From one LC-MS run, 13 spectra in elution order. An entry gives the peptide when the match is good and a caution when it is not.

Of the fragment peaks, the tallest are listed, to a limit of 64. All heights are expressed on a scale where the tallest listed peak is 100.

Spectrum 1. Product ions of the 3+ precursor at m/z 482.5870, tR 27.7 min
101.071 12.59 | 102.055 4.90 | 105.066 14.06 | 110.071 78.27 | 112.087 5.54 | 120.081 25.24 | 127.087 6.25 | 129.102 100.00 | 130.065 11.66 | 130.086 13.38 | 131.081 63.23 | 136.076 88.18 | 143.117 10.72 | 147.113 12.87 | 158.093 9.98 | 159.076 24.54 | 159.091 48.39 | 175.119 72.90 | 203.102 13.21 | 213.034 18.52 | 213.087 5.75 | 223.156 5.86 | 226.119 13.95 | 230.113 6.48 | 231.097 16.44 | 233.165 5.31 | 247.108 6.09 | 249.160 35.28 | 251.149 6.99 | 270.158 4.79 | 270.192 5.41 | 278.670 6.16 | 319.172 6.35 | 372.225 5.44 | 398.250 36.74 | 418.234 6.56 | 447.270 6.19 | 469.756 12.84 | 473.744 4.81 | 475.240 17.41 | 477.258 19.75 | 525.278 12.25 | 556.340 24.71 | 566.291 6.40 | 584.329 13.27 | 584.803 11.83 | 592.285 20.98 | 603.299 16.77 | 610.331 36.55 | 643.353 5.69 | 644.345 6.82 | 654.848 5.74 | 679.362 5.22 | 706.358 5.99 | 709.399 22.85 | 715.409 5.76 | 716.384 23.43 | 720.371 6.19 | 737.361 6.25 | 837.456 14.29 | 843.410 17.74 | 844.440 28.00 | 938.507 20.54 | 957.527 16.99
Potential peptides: {"IYTETQVYKGSR picked at isotope +1": 0.99}
Share of listed intensity explained: 31%
Protein match: NADH dehydrogenase [ubiquinone] 1 beta subcomplex subunit 6 (DPMN_089876, A0A9D4QYL7)
Organism: Dreissena polymorpha
Order not fixed by the main ion series: I1-Y2, T3-E4, G10-S11
Peaks accounted for:
y1 +R 175.119
y3 +GS 319.172
y4 +K 447.270
y5 +Y 610.331
y6 +V 709.399
y7 +Q 837.456
y8 +T 938.507
y8²⁺ 469.756
y10²⁺ +TE 584.803
y1-NH3 158.093
y9-H2O²⁺ 525.278
a2 249.160
imm. Q 101.071
imm. E 102.055
imm. R-NH3 112.087
imm. Y 136.076

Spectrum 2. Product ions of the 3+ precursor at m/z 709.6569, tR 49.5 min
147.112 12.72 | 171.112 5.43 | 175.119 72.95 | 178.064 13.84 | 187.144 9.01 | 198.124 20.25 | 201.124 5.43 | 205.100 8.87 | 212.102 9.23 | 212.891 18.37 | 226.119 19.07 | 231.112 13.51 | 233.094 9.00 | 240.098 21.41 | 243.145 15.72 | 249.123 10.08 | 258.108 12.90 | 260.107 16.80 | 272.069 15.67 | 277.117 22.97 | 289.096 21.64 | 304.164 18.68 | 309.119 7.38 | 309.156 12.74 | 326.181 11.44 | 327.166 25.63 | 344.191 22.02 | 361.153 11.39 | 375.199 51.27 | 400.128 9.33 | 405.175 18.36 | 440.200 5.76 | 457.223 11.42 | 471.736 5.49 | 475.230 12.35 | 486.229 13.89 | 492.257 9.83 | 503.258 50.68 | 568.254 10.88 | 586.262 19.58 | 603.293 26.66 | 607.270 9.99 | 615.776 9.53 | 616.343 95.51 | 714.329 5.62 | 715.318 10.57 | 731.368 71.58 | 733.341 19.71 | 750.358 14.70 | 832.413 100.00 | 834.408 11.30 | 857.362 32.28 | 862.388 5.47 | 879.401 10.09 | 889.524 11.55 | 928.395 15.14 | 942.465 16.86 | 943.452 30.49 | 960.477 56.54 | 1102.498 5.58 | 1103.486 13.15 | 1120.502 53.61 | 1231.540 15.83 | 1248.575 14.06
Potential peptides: {"(carb)-KATMQFEQC(cam)QTDLQAER": 0.60, "K(carb)ATMQFEQC(cam)QTDLQAER": 0.25}
Protein match: Myosin motor domain-containing protein (DPMN_026642, A0A9D4RDQ0)
Organism: Dreissena polymorpha
Peaks accounted for for the leading candidate:
y1 +R 175.119
y2 +E 304.164
y3 +A 375.199
y4 +Q 503.258
y5 +L 616.343
y6 +D 731.368
y7 +T 832.413
y8 +Q 960.477
y9 +C(cam) 1120.502
y10 +Q 1248.575
b2 +(carb)-KA 243.145
b3 +T 344.191
b4 +M 475.230
b5 +Q 603.293
b6 +F 750.358
b7 +E 879.401
b7²⁺ 440.200
y4-NH3 486.229
y8-H2O 942.465
y8-NH3 943.452
y8-H2O²⁺ 471.736
y9-H2O 1102.498
y9-NH3 1103.486
y10-NH3 1231.540
y10-H2O²⁺ 615.776
b2-NH3 226.119
b3-H2O 326.181
b3-NH3 327.166
b4-H2O 457.223
b5-NH3 586.262
b6-NH3 733.341
b7-NH3 862.388
internal TM-CO 205.100
internal TM 233.094
internal EQ-H2O 240.098
internal FE-CO 249.123
internal EQ 258.108
internal MQ 260.107
internal FE 277.117
internal QC(cam) 289.096
internal TMQ 361.153
internal QFE 405.175

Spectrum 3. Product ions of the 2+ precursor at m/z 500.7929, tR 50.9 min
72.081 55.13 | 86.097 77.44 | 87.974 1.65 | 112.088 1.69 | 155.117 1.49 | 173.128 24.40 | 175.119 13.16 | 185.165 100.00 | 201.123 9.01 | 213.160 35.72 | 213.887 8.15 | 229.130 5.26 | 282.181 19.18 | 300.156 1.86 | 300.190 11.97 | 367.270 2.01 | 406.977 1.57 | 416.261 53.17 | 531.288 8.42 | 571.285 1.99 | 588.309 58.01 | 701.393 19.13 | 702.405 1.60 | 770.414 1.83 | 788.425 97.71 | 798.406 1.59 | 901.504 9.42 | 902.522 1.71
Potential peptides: {"VLSLD(me)GGGIR": 0.85}
Share of listed intensity explained: 86%
Order not fixed by the main ion series: D5-I9
Peaks accounted for:
y1 +R 175.119
y6 588.309
y7 +L 701.393
y8 +S 788.425
y9 +L 901.504
b2 +VL 213.160
b3 +S 300.190
y6-NH3 571.285
y8-H2O 770.414
b3-H2O 282.181
a2 185.165
internal LS-CO 173.128
internal LS 201.123
internal LD(me)G 300.156
imm. V 72.081
imm. L/I 86.097
imm. R-NH3 112.088

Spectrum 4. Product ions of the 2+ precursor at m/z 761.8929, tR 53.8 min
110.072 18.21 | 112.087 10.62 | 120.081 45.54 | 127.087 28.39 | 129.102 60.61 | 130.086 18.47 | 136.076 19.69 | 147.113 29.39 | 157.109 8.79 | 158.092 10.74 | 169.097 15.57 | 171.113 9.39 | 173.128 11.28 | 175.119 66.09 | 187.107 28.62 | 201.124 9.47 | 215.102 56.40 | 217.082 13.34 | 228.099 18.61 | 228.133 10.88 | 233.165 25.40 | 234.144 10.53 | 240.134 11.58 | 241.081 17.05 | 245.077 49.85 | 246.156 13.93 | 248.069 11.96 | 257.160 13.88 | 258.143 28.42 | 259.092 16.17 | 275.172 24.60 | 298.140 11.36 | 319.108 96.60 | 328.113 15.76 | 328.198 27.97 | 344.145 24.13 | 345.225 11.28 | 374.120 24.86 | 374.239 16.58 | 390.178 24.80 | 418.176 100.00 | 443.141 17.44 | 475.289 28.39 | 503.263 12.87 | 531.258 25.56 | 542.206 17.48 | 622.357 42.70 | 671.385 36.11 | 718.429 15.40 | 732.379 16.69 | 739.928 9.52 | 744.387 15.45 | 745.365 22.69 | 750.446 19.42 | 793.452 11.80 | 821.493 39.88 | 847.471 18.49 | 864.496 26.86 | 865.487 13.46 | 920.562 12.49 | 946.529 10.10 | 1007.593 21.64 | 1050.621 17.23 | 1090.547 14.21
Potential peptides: no confident match

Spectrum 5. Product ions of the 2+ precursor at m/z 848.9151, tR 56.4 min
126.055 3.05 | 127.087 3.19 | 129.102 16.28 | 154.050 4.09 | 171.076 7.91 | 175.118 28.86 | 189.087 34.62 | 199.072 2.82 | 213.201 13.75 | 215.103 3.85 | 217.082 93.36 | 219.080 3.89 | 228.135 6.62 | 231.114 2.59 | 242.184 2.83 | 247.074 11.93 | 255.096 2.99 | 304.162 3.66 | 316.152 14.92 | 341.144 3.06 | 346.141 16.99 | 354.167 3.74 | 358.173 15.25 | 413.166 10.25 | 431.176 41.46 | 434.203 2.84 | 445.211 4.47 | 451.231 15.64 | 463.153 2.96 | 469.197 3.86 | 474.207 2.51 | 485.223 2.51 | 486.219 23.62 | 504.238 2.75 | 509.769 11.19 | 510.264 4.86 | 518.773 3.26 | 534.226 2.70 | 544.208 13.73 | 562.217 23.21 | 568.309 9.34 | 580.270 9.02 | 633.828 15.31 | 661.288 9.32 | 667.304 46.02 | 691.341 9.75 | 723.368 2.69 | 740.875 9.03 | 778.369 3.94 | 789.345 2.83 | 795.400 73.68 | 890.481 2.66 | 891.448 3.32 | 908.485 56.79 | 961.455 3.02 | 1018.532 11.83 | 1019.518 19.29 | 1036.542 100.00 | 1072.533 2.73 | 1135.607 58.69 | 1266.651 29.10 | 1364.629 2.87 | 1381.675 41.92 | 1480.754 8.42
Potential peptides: {"SEVDMVQIKSEFER": 0.75}
Peaks accounted for:
y1 +R 175.118
y2 +E 304.162
y3 +F 451.231
y4 +E 580.270
y5 +S 667.304
y6 +K 795.400
y7 +I 908.485
y8 +Q 1036.542
y8²⁺ 518.773
y9 +V 1135.607
y9²⁺ 568.309
y10 +M 1266.651
y10²⁺ 633.828
y11 +D 1381.675
y11²⁺ 691.341
y12 +V 1480.754
y12²⁺ 740.875
b2 +SE 217.082
b3 +V 316.152
b4 +D 431.176
b5 +M 562.217
b6 +V 661.288
b7 +Q 789.345
y3-NH3 434.203
y6-NH3 778.369
y7-H2O 890.481
y7-NH3 891.448
y8-H2O 1018.532
y8-NH3 1019.518
y8-H2O²⁺ 509.769
y8-NH3²⁺ 510.264
b2-H2O 199.072
b4-H2O 413.166
b5-H2O 544.208
a2 189.087
a5 534.226
internal VD 215.103
internal DM-CO 219.080
internal VQ 228.135
internal MV 231.114
internal IK 242.184
internal DM 247.074
internal VDM 346.141
internal VDMV 445.211

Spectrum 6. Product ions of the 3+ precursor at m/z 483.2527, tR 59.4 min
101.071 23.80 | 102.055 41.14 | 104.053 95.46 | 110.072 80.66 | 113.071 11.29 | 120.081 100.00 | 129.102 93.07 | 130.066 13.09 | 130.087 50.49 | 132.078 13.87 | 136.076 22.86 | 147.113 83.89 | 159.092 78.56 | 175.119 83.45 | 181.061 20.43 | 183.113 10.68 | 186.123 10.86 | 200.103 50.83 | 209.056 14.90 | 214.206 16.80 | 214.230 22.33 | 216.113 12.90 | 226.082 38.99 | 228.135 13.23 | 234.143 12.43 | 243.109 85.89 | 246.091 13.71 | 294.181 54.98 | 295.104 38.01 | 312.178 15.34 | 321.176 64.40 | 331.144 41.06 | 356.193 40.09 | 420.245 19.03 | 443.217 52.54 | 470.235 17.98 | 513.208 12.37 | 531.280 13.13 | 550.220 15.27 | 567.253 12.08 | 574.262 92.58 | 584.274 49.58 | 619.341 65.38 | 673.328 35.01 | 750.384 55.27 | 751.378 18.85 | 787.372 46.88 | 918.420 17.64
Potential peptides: {"NQLNNIMAQVSSK picked at isotope +1": 0.99}
Share of listed intensity explained: 46%
Protein match: Reticulon-like protein (DPMN_095637, A0A9D4L6V8)
Organism: Dreissena polymorpha
Order not fixed by the main ion series: N1-Q2, A8-Q9
Peaks accounted for:
y1 +K 147.113
y2 +S 234.143
y3 +S 321.176
y4 +V 420.245
y6 +AQ 619.341
y7 +M 750.384
b2 +NQ 243.109
b3 +L 356.193
b4 +N 470.235
b5 +N 584.274
y1-H2O 129.102
y1-NH3 130.087
y5-NH3 531.280
b2-NH3 226.082
b5-NH3 567.253
internal MAQ 331.144
imm. Q 101.071
imm. M 104.053

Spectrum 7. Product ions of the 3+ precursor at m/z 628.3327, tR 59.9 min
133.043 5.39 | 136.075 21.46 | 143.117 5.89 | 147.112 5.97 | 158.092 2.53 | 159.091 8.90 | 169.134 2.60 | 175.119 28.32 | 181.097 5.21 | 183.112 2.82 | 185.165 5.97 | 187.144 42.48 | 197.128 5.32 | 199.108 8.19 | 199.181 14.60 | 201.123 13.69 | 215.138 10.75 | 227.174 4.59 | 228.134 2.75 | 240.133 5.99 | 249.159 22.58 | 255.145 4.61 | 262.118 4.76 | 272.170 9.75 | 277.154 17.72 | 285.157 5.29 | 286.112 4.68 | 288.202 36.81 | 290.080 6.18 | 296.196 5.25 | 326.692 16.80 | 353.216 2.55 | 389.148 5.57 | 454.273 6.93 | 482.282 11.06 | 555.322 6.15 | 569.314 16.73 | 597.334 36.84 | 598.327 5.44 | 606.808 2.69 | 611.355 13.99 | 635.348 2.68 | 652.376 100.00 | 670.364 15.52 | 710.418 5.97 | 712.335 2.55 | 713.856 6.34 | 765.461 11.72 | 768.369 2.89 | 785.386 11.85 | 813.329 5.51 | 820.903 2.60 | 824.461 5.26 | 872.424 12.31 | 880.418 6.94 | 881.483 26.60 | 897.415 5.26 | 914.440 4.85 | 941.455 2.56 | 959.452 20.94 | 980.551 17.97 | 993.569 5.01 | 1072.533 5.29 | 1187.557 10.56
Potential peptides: {"LEEAC(cam)RLKALEGSHLR picked at isotope +1": 0.20, "SLPRDDTGQNLPGPFIR": 0.05}
Peaks accounted for for the leading candidate:
y1 +R 175.119
y2 +L 288.202
y5 +GSH 569.314
y5²⁺ 285.157
b7 872.424
y1-NH3 158.092
a2 215.138
imm. C(cam) 133.043

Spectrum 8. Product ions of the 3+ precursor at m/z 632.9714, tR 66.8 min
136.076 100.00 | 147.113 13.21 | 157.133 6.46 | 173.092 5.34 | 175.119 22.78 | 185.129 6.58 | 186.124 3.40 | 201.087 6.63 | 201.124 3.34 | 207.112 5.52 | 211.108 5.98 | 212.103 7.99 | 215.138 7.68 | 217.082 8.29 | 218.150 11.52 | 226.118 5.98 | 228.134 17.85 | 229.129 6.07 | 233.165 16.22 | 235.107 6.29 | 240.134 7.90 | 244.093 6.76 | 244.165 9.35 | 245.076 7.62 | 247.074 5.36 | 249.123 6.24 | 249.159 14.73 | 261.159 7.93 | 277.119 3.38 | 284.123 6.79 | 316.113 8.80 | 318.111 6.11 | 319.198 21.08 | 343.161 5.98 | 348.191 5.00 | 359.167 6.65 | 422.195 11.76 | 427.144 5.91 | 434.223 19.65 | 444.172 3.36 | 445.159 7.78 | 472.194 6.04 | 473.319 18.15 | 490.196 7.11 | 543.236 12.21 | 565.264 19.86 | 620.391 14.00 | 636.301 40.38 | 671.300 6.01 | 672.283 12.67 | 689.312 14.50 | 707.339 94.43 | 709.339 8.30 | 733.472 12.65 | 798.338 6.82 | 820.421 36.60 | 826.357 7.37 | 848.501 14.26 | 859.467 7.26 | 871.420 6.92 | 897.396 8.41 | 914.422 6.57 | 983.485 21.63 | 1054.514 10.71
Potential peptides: {"VQDEAEK(carb)AYIAAMDTAK": 0.90}
Share of listed intensity explained: 69%
Protein match: 14-3-3 domain-containing protein (DPMN_189858, A0A9D4IB75)
Organism: Dreissena polymorpha
Order not fixed by the main ion series: V1-Q2, E4-A5
Peaks accounted for:
y1 +K 147.113
y2 +A 218.150
y3 +T 319.198
y4 +D 434.223
y5 +M 565.264
y6 +A 636.301
y7 +A 707.339
y8 +I 820.421
y9 +Y 983.485
y10 +A 1054.514
b2 +VQ 228.134
b3 +D 343.161
b5 +EA 543.236
b6 +E 672.283
b7²⁺ +K(carb) 422.195
b8 +A 914.422
y2-NH3 201.124
b2-NH3 211.108
b7-NH3 826.357
b8-NH3 897.396
internal IA-CO 157.133
internal TA 173.092
internal IA 185.129
internal EA 201.087
internal AY-CO 207.112
internal DT 217.082
internal AY 235.107
internal QD 244.093
internal DE 245.076
internal MD 247.074
internal DEA 316.113
internal AMD 318.111
internal AYI 348.191
internal QDEA 444.172
internal DEAE 445.159
imm. Y 136.076

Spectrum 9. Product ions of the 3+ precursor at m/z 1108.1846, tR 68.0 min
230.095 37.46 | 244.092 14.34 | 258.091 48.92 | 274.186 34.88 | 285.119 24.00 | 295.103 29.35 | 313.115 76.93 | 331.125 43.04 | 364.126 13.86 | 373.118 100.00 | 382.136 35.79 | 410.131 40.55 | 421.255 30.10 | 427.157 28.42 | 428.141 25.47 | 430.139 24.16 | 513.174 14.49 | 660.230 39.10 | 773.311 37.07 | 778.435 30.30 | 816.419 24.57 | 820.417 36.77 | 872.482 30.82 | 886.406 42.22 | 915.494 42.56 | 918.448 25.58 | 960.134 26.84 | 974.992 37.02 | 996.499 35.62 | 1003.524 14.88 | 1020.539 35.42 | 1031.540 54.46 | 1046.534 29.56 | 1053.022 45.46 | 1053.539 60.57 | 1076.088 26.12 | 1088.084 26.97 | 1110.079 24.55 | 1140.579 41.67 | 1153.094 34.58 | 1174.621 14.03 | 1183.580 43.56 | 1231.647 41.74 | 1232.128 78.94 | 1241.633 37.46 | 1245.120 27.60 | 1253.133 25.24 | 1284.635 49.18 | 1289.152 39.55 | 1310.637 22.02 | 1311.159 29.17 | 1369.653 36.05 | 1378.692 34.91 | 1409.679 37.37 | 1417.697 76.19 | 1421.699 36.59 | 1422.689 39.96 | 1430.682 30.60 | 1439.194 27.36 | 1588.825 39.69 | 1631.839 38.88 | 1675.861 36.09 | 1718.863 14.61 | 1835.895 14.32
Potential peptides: {"GGSENPC(cam)DGTEIILC(cam)SPIHT(fo)HM(ox)HWKFVR": 0.20, "GGSENPC(cam)DGTEIILC(cam)SPIH(ox)T(fo)HMHWKFVR": 0.10}
Peaks accounted for for the leading candidate:
y2 +VR 274.186
y3 +F 421.255
y6 +HWK 872.482
y10 1422.689
y16²⁺ 1053.539
y17²⁺ +I 1110.079
y21²⁺ 1311.159
b4 331.125
y20-NH3²⁺ 1245.120
y23-H2O²⁺ 1430.682
b4-H2O 313.115
b5-H2O 427.157
b5-NH3 428.141
internal PC(cam)D 373.118
internal PC(cam)DG 430.139
internal PC(cam)DGTE 660.230

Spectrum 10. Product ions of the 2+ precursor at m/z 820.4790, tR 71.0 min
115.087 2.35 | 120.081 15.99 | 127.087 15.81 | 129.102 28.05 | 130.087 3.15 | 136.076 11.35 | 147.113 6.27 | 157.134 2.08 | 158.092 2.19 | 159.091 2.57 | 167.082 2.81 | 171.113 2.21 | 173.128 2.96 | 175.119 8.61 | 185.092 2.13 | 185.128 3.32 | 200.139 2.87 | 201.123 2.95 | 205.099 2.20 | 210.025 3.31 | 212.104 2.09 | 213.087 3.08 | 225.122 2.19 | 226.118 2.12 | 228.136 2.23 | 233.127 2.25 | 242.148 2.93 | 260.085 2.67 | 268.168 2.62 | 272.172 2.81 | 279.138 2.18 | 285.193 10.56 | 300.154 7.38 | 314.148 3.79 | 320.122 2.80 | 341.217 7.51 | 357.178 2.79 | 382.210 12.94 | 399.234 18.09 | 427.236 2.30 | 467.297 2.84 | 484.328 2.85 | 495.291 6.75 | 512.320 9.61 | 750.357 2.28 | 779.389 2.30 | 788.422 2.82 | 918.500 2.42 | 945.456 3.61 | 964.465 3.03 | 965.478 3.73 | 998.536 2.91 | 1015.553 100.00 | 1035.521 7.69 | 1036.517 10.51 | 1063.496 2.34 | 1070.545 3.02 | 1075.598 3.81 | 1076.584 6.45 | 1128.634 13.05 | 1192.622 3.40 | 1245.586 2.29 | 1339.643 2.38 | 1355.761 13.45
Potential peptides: {"IK(carb)NLLPSGSINALTR": 0.40}
Peaks accounted for:
y1 +R 175.119
y9 918.500
y10 +P 1015.553
y11 +L 1128.634
y13 +NL 1355.761
b2 +IK(carb) 285.193
b3 +N 399.234
b4 +L 512.320
y1-NH3 158.092
y10-NH3 998.536
b2-NH3 268.168
b3-NH3 382.210
b4-NH3 495.291
internal AL-CO 157.134
internal PS-H2O 167.082
internal SI-CO 173.128
internal PS 185.092
internal AL 185.128
internal NL-CO 200.139
internal SI 201.123
internal NL 228.136
internal NLL 341.217

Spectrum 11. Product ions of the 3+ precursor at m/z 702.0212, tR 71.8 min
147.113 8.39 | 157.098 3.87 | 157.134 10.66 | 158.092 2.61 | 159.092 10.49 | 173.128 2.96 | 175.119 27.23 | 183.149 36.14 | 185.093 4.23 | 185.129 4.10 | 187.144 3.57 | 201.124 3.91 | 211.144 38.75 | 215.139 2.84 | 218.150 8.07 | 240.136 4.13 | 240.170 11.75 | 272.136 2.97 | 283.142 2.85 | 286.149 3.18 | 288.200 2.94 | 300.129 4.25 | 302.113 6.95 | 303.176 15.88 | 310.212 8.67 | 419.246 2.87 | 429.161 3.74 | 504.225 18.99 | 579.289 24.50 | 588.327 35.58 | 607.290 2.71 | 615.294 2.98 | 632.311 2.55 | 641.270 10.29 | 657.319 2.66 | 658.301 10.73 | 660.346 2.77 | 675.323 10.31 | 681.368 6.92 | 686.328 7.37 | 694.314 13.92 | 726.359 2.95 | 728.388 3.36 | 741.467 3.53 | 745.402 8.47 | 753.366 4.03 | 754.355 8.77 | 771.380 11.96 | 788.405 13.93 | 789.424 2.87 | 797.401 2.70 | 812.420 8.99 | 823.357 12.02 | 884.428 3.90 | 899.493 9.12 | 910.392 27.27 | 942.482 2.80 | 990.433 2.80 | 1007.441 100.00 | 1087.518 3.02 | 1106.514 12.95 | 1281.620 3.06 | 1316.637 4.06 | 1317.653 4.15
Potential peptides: {"FGK(carb)NGGAIPIVPSEDFEQR": 0.80, "(carb)-FGKNGGAIPIVPSEDFEQR": 0.10}
Protein match: glutamate dehydrogenase [NAD(P)(+)] (DPMN_024306, A0A9D4LPJ0)
Organism: Dreissena polymorpha
Peaks accounted for for the leading candidate:
y1 +R 175.119
y2 +Q 303.176
y4 +FE 579.289
y5 +D 694.314
y6 +E 823.357
y7 +S 910.392
y8 +P 1007.441
y8²⁺ 504.225
y9 +V 1106.514
y11 +PI 1316.637
b7 675.323
b8 +I 788.405
y1-NH3 158.092
y2-NH3 286.149
b7-H2O 657.319
b7-NH3 658.301
b8-NH3 771.380
internal PS-CO 157.098
internal AI-CO 157.134
internal IP-CO 183.149
internal PS 185.093
internal AI 185.129
internal IP 211.144
internal NGGA 300.129
internal PIV 310.212
internal PSED 429.161

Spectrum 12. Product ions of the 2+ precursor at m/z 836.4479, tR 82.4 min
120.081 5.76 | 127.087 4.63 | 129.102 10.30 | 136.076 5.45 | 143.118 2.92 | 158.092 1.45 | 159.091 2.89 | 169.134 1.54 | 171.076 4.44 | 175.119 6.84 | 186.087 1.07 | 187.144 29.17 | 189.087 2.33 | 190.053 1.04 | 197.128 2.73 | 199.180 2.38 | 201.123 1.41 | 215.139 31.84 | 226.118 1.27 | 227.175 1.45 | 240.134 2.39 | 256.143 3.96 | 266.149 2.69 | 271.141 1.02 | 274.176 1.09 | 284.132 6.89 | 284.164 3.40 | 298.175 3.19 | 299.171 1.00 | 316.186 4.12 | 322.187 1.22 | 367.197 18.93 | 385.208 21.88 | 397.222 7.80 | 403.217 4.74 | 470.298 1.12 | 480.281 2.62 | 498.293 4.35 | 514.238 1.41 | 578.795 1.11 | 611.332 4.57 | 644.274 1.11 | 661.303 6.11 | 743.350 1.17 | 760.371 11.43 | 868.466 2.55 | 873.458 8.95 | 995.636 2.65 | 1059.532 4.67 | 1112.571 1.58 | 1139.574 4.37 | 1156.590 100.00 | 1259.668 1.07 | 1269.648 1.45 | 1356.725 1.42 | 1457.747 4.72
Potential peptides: {"TITSIPWIVFN(-nh3)NQR": 0.30, "TITSIPWIVFNN(-nh3)QR": 0.30, "TITSIPWIVFNNQ(-nh3)R": 0.10}
Peaks accounted for for the leading candidate:
y1 +R 175.119
y4 +N(-nh3)NQ 514.238
y5 +F 661.303
y6 +V 760.371
y7 +I 873.458
y8 +W 1059.532
y9 +P 1156.590
y9²⁺ 578.795
y11 +SI 1356.725
y12 +T 1457.747
b2 +TI 215.139
b3 +T 316.186
b4 +S 403.217
y1-NH3 158.092
y5-NH3 644.274
y6-NH3 743.350
y9-NH3 1139.574
b2-H2O 197.128
b3-H2O 298.175
b4-H2O 385.208
b5-H2O 498.293
a2 187.144
internal TS-H2O 171.076
internal TS 189.087
internal SI 201.123
internal IPW 397.222
imm. F 120.081
imm. W 159.091

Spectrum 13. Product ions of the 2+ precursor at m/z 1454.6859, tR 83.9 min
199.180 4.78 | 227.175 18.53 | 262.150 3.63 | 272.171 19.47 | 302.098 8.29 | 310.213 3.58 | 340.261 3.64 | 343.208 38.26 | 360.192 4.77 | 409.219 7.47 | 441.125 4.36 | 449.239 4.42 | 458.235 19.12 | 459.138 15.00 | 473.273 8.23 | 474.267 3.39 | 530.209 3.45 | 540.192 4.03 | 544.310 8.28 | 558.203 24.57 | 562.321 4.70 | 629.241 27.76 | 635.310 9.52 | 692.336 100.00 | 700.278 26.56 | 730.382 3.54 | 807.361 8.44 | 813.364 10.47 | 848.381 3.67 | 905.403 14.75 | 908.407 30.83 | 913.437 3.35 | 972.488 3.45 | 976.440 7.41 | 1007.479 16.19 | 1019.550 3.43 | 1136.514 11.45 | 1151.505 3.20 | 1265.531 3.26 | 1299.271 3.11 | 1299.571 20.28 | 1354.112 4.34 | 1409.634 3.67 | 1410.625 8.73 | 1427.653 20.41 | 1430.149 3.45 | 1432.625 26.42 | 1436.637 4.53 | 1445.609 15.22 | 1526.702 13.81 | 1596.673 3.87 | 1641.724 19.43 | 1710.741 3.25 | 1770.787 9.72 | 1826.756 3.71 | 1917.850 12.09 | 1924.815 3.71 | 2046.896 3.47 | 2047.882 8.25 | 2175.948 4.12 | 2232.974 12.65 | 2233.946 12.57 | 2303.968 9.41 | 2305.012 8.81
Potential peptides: {"LLLTYAGEEFEDVQYEVTDGPEFSR picked at isotope +1": 0.99}
Share of listed intensity explained: 50%
Protein match: glutathione transferase (DPMN_094164, A0A9D4L595)
Organism: Dreissena polymorpha
Order not fixed by the main ion series: T4-Y5, P21-E22, S24-R25
Peaks accounted for:
y2 +SR 262.150
y3 +F 409.219
y5 +PE 635.310
y6 +G 692.336
y7 +D 807.361
y8 +T 908.407
y9 +V 1007.479
y10 +E 1136.514
y11 +Y 1299.571
y12 +Q 1427.653
y13 +V 1526.702
y14 +D 1641.724
y15 +E 1770.787
y16 +F 1917.850
y17 +E 2046.896
y18 +E 2175.948
y19 +G 2232.974
y20 +A 2303.968
b2 +LL 227.175
b3 +L 340.261
y12-H2O 1409.634
y12-NH3 1410.625
b9-H2O 972.488
a2 199.180
internal LTYA 449.239
y17 13C 2047.882

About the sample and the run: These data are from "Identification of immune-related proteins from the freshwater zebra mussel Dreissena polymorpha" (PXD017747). Organism: Dreissena polymorpha. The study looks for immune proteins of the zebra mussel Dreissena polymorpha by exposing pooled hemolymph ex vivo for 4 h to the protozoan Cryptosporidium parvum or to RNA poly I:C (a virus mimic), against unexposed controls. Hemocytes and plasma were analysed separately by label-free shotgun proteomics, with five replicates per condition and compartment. Protease for the digest: trypsin. What were the spectra measured on? Q Exactive HF.